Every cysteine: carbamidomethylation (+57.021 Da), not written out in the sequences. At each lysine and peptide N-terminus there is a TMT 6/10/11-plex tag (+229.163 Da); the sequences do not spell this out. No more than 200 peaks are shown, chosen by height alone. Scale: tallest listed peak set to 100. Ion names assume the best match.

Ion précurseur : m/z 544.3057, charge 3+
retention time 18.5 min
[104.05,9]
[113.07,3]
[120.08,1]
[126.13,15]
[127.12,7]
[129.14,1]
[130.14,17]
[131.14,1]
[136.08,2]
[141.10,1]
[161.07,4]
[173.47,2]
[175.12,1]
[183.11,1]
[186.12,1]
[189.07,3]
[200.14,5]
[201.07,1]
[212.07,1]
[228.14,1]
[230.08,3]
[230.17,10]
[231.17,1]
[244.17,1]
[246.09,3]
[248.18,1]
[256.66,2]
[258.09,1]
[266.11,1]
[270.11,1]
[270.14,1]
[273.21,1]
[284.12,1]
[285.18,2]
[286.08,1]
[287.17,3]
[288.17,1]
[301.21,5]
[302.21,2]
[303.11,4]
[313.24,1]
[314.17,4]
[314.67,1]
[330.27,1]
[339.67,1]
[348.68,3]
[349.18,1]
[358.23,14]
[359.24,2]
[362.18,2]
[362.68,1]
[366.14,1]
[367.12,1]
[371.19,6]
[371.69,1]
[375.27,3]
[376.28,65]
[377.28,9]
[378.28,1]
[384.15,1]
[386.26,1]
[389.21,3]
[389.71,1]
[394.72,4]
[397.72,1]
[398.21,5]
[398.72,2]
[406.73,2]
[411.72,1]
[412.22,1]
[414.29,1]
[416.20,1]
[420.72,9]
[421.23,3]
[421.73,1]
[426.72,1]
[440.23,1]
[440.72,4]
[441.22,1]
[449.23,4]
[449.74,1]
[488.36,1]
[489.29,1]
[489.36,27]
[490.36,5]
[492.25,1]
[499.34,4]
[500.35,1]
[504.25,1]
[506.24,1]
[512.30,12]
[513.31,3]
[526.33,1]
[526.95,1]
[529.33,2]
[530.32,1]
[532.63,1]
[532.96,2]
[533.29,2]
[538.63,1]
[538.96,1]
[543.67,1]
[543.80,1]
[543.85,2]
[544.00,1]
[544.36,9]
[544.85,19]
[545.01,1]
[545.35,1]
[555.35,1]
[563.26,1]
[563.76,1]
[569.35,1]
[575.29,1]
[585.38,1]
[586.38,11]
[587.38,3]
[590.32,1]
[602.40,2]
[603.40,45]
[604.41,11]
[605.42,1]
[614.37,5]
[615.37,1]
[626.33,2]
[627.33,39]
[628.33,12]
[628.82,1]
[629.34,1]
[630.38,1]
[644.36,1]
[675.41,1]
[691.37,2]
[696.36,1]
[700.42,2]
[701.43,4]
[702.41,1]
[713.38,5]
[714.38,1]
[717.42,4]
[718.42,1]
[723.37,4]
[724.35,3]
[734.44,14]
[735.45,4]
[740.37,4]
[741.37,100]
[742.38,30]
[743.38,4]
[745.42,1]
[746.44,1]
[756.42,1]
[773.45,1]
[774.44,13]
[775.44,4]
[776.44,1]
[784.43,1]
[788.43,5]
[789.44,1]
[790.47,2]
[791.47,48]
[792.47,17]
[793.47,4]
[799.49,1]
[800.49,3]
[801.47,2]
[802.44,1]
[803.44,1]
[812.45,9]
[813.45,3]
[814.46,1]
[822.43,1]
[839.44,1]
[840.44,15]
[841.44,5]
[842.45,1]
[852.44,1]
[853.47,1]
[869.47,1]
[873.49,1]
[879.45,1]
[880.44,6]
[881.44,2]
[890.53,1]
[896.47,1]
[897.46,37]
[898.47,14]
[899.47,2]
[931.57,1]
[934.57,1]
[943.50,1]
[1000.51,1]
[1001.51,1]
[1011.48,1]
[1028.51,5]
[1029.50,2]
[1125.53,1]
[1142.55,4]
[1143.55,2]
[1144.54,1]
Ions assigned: 376.28 is y1 +K; 489.36 is y2 +I; 603.40 is y3 +N; 302.21 is y3²⁺; 734.44 is y4 +M; 791.47 is y5 +G; 890.53 is y6 +V; 301.21 is b1 +A; 358.23 is b2 +G; 512.30 is b4 +PG; 627.33 is b5 +D; 741.37 is b6 +N; 840.44 is b7 +V; 897.46 is b8 +G; 1028.51 is b9 +M; 1142.55 is b10 +N; 586.38 is y3-NH3; 717.42 is y4-NH3; 774.44 is y5-NH3; 723.37 is b6-H2O; 724.35 is b6-NH3; 822.43 is b7-H2O; 879.45 is b8-H2O; 880.44 is b8-NH3; 1011.48 is b9-NH3; 1125.53 is b10-NH3; 273.21 is a1; 713.38 is a6; 812.45 is a7; 869.47 is a8; 1000.51 is a9; 538.63 is precursor-NH3³⁺; 161.07 is int GM-CO; 189.07 is int GM; 230.08 is int DN; 246.09 is int MN; 270.11 is int PGD; 303.11 is int GMN; 384.15 is int PGDN; 416.20 is int GMNI; 104.05 is Imm-M; 230.17 is tag ion; 126.13 is reporter ion; 127.12 is reporter ion; 129.14 is reporter ion; 130.14 is reporter ion; 131.14 is reporter ion; 231.17 is tag ion+i; 377.28 is y1+i; 378.28 is y1+2i; 490.36 is y2+i; 513.31 is b4+i; 538.96 is precursor-NH3³⁺+i; 587.38 is y3-NH3+i; 604.41 is y3+i; 605.42 is y3+2i; 628.33 is b5+i; 629.34 is b5+2i; 714.38 is a6+i; 718.42 is y4-NH3+i; 735.45 is y4+i; 742.38 is b6+i; 743.38 is b6+2i; 775.44 is y5-NH3+i; 776.44 is y5-NH3+2i; 792.47 is y5+i; 793.47 is y5+2i; 813.45 is a7+i; 814.46 is a7+2i; 841.44 is b7+i; 842.45 is b7+2i; 881.44 is b8-NH3+i; 898.47 is b8+i; 899.47 is b8+2i; 1001.51 is a9+i; 1143.55 is b10+i
Proposed sequence: AGPGDNVGMNIK, probability 99%
Modified residues: only the fixed ones
Chemical formula: C64[13C]8H121N17[15N]2O21S
Calculated mass: 1629.8914 Da
Bonds covered: 10 of 11
Neutral mass: 1629.895 Da
Order not shown by the fragments: P3-G4

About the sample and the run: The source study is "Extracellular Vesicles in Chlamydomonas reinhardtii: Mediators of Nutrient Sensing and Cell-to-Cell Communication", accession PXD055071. Species of origin: Chlamydomonas reinhardtii. Sample conditions: material: extracellular vesicles from culture medium. The protease used was trypsin. Fragment spectra were generated by HCD and measured on Orbitrap Fusion.